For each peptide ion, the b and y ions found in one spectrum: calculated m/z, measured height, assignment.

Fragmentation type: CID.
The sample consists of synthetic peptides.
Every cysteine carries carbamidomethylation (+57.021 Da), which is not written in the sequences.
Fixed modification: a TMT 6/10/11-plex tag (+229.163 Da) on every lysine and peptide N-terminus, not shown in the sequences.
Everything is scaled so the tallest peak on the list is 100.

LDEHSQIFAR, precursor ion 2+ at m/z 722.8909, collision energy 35
mz[458.281]=100 b2
mz[987.501]=73 y8
mz[858.458]=47 y7
mz[587.324]=38 b3
mz[1102.528]=35 y9
mz[470.240]=31 b6++
mz[526.782]=31 b7++
mz[600.317]=27 b8++
mz[1270.663]=22 b9
mz[343.254]=18 b1
mz[635.835]=16 b9++
mz[634.367]=14 y5
mz[1052.557]=11 b7
mz[811.415]=9 b5
mz[939.473]=9 b6
mz[393.224]=8 y3
mz[506.309]=8 y4
mz[1199.626]=7 b8
mz[406.211]=5 b5++
mz[551.767]=5 y9++
mz[361.203]=3 y6++

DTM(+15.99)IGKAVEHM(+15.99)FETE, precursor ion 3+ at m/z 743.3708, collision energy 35
mz[710.400]=100 b9++
mz[596.344]=75 b7++
mz[778.929]=63 b10++
mz[645.878]=60 b8++
mz[852.447]=28 b11++
mz[809.313]=25 y6
mz[345.197]=23 b1
mz[560.825]=20 b6++
mz[672.255]=15 y5
mz[942.458]=15 y14++
mz[990.502]=15 b13++
mz[1037.424]=15 y8
mz[706.364]=12 b4
mz[938.356]=12 y7
mz[733.363]=10 y10++
mz[525.219]=8 y4
mz[593.280]=8 b3
mz[761.874]=8 y11++
mz[925.981]=8 b12++
mz[249.108]=5 y2
mz[818.416]=5 y12++
mz[891.934]=5 y13++
mz[1108.462]=5 y9
mz[378.151]=3 y3
mz[446.245]=3 b2
mz[554.734]=3 y9++
mz[763.386]=3 b5
mz[1041.026]=3 b14++

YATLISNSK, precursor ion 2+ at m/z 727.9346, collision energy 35
mz[664.383]=100 y4
mz[678.402]=64 b4
mz[777.467]=64 y5
mz[791.486]=54 b5
mz[565.318]=47 b3
mz[1062.636]=46 y8
mz[991.599]=44 y7
mz[890.551]=35 y6
mz[393.234]=34 b1
mz[464.271]=34 b2
mz[992.561]=23 b7
mz[577.351]=22 y3
mz[463.308]=19 y2
mz[878.518]=15 b6
mz[376.276]=14 y1
mz[1079.593]=7 b8